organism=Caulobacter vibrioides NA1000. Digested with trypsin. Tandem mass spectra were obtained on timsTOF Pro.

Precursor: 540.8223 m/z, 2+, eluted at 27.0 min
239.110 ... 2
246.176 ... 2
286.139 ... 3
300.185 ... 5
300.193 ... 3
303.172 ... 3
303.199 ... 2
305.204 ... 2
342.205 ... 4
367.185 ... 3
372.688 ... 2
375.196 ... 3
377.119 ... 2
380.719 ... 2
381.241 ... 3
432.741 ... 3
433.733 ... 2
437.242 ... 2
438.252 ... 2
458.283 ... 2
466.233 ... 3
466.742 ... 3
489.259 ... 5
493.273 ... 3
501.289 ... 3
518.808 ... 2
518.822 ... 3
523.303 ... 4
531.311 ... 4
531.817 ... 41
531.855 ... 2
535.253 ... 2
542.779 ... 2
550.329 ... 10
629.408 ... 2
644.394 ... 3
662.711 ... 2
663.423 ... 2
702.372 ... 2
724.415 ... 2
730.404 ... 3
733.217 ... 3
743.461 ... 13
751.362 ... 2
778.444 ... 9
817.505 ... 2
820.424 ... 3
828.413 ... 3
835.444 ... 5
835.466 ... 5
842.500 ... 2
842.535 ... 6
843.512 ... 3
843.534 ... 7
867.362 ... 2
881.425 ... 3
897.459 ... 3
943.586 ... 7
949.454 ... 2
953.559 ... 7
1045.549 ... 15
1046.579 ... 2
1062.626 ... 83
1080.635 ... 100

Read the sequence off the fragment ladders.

The neutral mass of the precursor (m/z 540.8223, 2+) is 1079.630 Da.

y ladder from the C-terminus, baseline water + proton = 19.018:
y2 246.176: +227.158 = a gap (could be A + R, or K + V, in either order)
y3 303.199: +57.023 = G
y5 531.311: +228.112 = a gap (could be D + L/I, or E + V, or M + P, in either order)
y6 644.394: +113.083 = L/I
y7 743.461: +99.067 = V
y8 842.535: +99.074 = V
y9 943.586: +101.051 = T
Between the last y ion and the whole peptide (MH+): 137.05 = H

Reading from the N-terminal end, the b series starts at a proton (1.007):
b2 239.110: +238.103 = a gap (could be H + T, in either order)
b4 437.242: +198.132 = a gap consistent with V + V
b5 550.329: +113.087 = L/I
b6 663.423: +113.094 = L/I
b7 778.444: +115.021 = D
b8 835.466: +57.022 = G
Last b ion to whole peptide (MH+, less water): 227.16 = a gap (could be K + V, in either order)

Sequence with mass gaps: HTVVLLDG[227.158 Da]. Each L may be isoleucine.

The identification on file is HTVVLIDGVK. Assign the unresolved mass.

227.158 Da is VK, whose residues add up to 227.163.
The peptide's calculated mass is 1079.634 Da.

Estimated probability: 99%
Fragment assignments: 1080.635 [prec] | 531.817 [prec-H2O^2] | 743.461 [y(7)] | 550.329 [b(5)] | 778.444 [b(7)] | 943.586 [y(9)] | 843.534 [y(8) isotope] | 842.535 [y(8)] | 835.466 [b(8)] | 531.311 [y(5)] | 644.394 [y(6)] | 286.139 [IDG internal] | 239.110 [b(2)] | 663.423 [b(6)] | 303.199 [y(3)] | 246.176 [y(2)] | 437.242 [b(4)] | 380.719 [b(7)-H2O^2]